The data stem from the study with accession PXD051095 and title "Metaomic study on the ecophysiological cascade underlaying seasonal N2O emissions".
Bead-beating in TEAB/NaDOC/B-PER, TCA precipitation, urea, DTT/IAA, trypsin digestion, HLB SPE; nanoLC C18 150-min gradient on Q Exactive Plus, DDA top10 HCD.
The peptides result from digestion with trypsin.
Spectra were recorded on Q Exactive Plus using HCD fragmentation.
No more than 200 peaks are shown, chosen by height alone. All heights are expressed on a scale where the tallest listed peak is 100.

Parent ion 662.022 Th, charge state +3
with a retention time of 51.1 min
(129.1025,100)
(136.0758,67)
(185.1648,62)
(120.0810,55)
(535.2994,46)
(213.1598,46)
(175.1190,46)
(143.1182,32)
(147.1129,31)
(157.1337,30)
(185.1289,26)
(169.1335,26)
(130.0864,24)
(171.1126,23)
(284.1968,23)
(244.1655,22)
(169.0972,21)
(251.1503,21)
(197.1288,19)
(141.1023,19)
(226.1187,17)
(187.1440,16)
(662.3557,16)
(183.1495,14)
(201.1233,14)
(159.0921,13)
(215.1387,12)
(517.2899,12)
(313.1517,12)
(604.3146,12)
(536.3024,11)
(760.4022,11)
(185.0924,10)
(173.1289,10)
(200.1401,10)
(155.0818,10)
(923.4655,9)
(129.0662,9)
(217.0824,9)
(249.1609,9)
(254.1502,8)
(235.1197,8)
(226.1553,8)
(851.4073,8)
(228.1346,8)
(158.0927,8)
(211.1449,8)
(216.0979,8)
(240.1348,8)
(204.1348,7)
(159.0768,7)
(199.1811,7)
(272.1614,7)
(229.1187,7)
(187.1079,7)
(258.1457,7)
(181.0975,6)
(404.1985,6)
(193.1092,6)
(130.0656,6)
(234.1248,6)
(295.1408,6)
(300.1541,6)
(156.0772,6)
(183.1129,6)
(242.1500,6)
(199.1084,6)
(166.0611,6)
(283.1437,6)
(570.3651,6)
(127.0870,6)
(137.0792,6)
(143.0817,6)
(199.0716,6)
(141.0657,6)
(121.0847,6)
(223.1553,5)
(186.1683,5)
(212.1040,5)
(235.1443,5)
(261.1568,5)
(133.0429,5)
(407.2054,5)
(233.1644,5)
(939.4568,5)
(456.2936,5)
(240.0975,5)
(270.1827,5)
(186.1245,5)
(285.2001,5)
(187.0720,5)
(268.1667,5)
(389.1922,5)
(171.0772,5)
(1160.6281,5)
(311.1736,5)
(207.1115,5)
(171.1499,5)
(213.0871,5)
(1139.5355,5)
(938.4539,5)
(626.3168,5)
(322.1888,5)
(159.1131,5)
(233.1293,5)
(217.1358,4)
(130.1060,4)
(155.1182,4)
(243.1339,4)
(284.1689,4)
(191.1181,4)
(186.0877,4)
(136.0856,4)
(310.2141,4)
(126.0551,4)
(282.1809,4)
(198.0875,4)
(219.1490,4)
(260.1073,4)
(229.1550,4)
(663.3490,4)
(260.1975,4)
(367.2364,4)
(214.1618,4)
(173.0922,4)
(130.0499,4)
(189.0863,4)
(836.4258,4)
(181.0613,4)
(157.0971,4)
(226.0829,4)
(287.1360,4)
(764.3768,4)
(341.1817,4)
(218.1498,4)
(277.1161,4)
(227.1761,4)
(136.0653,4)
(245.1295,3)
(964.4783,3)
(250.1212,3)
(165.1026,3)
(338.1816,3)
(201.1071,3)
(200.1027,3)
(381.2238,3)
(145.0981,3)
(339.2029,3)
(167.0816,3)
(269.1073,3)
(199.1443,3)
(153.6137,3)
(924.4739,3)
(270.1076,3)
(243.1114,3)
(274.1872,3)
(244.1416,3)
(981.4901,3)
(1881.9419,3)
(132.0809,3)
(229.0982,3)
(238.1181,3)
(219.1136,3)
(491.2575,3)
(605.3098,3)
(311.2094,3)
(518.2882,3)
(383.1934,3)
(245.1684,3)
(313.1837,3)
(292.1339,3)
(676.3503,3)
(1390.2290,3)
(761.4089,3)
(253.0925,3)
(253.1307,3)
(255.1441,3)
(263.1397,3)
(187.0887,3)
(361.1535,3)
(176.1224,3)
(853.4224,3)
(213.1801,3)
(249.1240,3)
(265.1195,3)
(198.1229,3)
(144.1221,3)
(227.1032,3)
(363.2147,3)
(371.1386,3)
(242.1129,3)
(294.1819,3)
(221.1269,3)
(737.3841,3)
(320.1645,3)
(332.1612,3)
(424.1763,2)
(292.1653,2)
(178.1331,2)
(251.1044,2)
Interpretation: IVAVEPAGSPVLSGGDPGPHK - fairly confident
Modifications: none | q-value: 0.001 | Source protein: cysteine synthase (cysK, D8PE91) | Measured neutral mass: 1983.044 Da
Fragment ions:
y1: 147.1129
y2: 284.1689
y3: 381.2238
y3²⁺: 191.1181
y5: 535.2994
y8: 764.3768
y9: 851.4073
y10: 964.4783
b2: 213.1598
b3: 284.1968
y1-H2O: 129.1025
y1-NH3: 130.0864
y3-H2O: 363.2147
a2: 185.1648
a2 isotope: 186.1683
b2 isotope: 214.1618
b3 isotope: 285.2001
y5 isotope: 536.3024